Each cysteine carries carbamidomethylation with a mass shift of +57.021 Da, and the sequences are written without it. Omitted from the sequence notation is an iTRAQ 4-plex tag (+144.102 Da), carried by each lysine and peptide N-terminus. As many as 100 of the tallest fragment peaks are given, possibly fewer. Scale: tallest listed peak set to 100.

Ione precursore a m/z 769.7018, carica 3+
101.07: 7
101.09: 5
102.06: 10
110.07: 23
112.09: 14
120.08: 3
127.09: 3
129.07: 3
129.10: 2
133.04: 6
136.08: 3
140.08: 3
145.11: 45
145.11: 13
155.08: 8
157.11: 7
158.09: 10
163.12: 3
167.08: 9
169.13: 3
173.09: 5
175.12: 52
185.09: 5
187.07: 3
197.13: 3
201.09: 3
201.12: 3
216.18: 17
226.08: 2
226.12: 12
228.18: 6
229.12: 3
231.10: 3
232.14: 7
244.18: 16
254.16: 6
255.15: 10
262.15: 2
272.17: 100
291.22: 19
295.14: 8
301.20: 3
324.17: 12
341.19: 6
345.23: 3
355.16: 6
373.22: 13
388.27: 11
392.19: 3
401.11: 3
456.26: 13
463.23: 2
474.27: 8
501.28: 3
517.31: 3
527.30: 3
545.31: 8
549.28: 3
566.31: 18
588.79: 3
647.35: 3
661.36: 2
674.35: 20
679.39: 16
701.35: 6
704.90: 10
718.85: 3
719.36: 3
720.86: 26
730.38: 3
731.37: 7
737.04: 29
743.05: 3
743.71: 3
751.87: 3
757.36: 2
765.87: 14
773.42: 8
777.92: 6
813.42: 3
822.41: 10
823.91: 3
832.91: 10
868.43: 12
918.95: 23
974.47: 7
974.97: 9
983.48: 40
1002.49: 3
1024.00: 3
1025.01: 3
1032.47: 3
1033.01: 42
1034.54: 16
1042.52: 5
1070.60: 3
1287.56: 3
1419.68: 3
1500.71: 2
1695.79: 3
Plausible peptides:
1. VETAEVCSRPQELPQS[Phospho]PR - 99%
Elemental formula: C90[13C]3H156N28[15N]O35PS
Mass error: -0.5 ppm
Share of listed intensity explained: 64%
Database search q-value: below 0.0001
Protein's organism: Mus musculus
Neutral mass: 2306.084 Da
Order not fixed by the main ion series: C7-R9, P10-Q11, P14-S16
Annotation: immonium Q at 101.07; immonium E at 102.06; immonium R-NH3 at 112.09; immonium C(cam) at 133.04; whole tag at 145.11; internal-TA-H2O at 155.08; y1-H2O at 157.11; y1-NH3 at 158.09; internal-TA at 173.09; y1 at 175.12; internal-AE at 201.09; internal-EV-CO at 201.12; a1 at 216.18; internal-PQ at 226.12; internal-EV at 229.12; internal-ET at 231.10; b1 at 244.18; y2-H2O at 254.16; y2-NH3 at 255.15; y2 at 272.17; y3-H3PO4 at 341.19; a2 at 345.23; internal-PQE at 355.16; b2 at 373.22; b3-H2O at 456.26; b3 at 474.27; a4 at 517.31; b4-H2O at 527.30; b4 at 545.31; y5-H3PO4 at 566.31; b9++ at 588.79; b5 at 674.35; y6-H3PO4 at 679.39; b11++ at 701.35; y12-H3PO4++ at 718.85; y12-H3PO4++ isotope at 719.36; prec-H3PO4+++ at 737.04; b12-NH3++ at 757.36; b12++ at 765.87; b6 at 773.42; b13++ at 822.41; y14-H3PO4++ at 832.91; y15-H3PO4++ at 868.43; y16-H3PO4++ at 918.95; y17-H3PO4++ at 983.48; y17++ at 1032.47

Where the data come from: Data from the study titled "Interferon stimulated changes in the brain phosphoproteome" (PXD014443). Source organism: Mus musculus. Sample details: material: primary astrocytes; extract: singly phosphorylated peptides; fraction: 2. Digested with trypsin. The instrument in this experiment was Q Exactive.